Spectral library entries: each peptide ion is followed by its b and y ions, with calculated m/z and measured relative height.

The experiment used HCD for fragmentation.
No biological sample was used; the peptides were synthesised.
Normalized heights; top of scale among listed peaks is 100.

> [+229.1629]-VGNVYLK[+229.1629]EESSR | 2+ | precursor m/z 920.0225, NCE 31
175.119 42 y1
262.151 13 y2
329.239 100 b1
349.183 79 y3
386.260 23 b2
478.226 70 y4
500.303 46 b3
539.309 7 y7²⁺
599.371 54 b4
607.268 20 y5
616.892 7 b7²⁺
620.840 12 y8²⁺
670.375 9 y9²⁺
681.413 11 b8²⁺
727.396 9 y10²⁺
745.935 16 b9²⁺
755.907 27 y11²⁺
762.435 34 b5
832.967 33 b11²⁺
875.519 32 b6
964.526 34 y6
1077.610 34 y7
1232.777 22 b7
1240.673 77 y8
1339.742 25 y9
1361.819 34 b8
1453.785 19 y10
1490.862 41 b9
1510.806 100 y11
1577.894 10 b10

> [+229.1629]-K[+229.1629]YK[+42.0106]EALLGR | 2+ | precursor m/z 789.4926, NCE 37
175.119 47 y1
232.140 13 y2
345.224 12 y3
458.309 12 y4
525.323 70 b4²⁺
529.346 58 y5
560.842 100 b5²⁺
587.428 29 b1
617.384 80 b6²⁺
658.388 9 y6
673.926 27 b7²⁺
702.437 10 b8²⁺
750.491 10 b2
828.494 13 y7
920.597 9 b3
991.557 21 y8
1049.640 29 b4
1120.677 19 b5
1233.761 15 b6
1346.845 6 b7

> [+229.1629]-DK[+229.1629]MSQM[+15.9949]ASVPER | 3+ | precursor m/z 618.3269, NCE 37
175.119 100 y1
304.162 2 y2
345.197 23 b1
351.731 12 b2²⁺
401.214 36 y3
417.251 20 b3²⁺
460.767 26 b4²⁺
500.283 12 y4
524.797 52 b5²⁺
587.315 28 y5
598.314 19 b6²⁺
633.833 14 b7²⁺
658.352 33 y6
677.349 29 b8²⁺
726.883 15 b9²⁺
754.892 7 y11²⁺
775.410 5 b10²⁺
805.387 4 y7
833.496 3 b3
839.931 6 b11²⁺
920.528 3 b4
1020.478 3 y9

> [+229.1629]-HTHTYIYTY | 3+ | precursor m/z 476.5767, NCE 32
182.081 60 y1
283.129 15 y2
303.172 18 b3²⁺
353.695 67 b4²⁺
367.229 7 b1
435.227 100 b5²⁺
468.277 11 b2
491.769 48 b6²⁺
573.301 4 b7²⁺
605.336 15 b3
706.383 13 b4
869.447 11 b5
982.531 5 b6

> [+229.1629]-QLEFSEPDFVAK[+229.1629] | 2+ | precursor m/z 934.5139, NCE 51
358.229 100 b1
376.276 16 y1
447.313 14 y2
471.313 29 b2
546.381 3 y3
600.355 39 b3
693.450 2 y4
747.424 7 b4
834.456 4 b5
963.498 2 b6